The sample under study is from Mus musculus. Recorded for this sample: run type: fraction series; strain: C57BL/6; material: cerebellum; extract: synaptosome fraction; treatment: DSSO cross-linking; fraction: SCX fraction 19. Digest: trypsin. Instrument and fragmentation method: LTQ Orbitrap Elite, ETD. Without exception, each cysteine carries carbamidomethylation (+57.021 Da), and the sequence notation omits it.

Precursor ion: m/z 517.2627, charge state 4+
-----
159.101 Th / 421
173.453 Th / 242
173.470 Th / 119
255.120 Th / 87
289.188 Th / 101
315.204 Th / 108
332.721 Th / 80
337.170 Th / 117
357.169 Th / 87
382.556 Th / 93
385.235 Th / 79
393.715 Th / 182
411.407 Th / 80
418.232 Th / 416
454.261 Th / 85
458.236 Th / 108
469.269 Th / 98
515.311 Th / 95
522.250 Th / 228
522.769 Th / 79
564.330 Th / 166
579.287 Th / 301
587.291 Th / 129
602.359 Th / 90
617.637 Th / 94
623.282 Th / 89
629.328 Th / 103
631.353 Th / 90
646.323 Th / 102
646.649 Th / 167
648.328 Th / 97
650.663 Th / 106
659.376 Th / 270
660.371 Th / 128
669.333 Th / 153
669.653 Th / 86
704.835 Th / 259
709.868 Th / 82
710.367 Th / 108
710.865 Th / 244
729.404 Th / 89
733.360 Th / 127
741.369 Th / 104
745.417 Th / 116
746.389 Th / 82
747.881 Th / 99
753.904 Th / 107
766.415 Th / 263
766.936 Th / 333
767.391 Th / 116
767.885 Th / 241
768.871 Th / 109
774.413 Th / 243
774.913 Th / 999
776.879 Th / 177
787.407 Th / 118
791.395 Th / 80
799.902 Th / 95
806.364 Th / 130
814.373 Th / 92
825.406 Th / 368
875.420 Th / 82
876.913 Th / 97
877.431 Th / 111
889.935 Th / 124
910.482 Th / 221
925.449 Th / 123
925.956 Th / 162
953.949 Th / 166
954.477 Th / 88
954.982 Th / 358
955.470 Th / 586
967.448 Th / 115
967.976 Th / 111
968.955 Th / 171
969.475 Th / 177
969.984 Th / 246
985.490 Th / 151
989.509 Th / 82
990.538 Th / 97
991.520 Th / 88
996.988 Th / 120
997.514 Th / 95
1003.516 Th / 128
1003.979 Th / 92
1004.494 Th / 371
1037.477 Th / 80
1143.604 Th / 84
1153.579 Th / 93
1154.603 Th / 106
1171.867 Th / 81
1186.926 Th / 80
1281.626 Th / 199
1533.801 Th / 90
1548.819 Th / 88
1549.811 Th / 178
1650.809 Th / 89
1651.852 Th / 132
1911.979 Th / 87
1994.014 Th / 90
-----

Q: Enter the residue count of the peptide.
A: Its length is 18 residues.

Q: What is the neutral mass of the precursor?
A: (m/z − 1.00728) × 4 = 2065.022 Da.

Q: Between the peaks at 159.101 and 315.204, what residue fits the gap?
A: The spacing comes out at 156.103. That corresponds to arginine (R), residue mass 156.101.

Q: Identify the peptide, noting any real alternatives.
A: LSAELAGNHNQELTPCRR (confidence 99%)

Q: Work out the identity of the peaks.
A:
  159.101 z1
  289.188 c3
  315.204 z2
  337.170 z5++
  393.715 z6++
  418.232 c4
  458.236 z7++
  579.287 z9++
  602.359 c6
  646.323 z17+++
  659.376 c7
  704.835 z11++
  733.360 z12++
  768.871 z13++
  825.406 z14++
  876.913 c16++
  889.935 z15++
  910.482 c9
  925.449 z16++
  925.956 z16++ iso1
  954.982 c17++
  968.955 z17++
  1281.626 c12